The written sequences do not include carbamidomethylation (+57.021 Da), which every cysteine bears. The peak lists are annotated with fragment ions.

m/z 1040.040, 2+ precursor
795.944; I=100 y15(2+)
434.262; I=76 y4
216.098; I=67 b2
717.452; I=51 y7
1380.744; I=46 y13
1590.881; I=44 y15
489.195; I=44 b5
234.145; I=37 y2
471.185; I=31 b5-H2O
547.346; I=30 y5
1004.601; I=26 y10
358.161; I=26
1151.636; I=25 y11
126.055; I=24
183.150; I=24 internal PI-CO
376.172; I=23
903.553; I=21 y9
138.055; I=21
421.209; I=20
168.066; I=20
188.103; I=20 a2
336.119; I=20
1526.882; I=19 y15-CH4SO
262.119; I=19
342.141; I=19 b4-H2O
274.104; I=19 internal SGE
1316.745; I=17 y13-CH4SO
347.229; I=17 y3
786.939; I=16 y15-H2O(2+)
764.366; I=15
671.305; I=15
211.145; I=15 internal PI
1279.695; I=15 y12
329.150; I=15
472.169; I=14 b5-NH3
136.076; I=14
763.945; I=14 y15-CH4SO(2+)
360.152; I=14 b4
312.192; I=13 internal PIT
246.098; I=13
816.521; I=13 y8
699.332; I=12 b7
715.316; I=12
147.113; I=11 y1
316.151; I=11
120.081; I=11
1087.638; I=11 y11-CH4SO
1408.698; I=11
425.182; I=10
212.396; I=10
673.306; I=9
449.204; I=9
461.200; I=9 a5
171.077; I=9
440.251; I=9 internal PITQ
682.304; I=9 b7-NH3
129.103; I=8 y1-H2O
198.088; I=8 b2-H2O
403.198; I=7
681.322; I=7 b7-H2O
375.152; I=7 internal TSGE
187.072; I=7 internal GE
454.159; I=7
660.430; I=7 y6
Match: NTSGEPITQM[Oxidation]TSVGLISLSK
ID confidence: 0.99
Mods: oxidation on M10
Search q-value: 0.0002
Residues whose order the peaks leave open: N1-T2, S3-G4, P6-I7

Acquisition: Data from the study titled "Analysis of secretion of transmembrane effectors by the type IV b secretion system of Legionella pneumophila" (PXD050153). The analysed material came from Legionella pneumophila. The protease here was trypsin. Instrument: Q Exactive, HCD.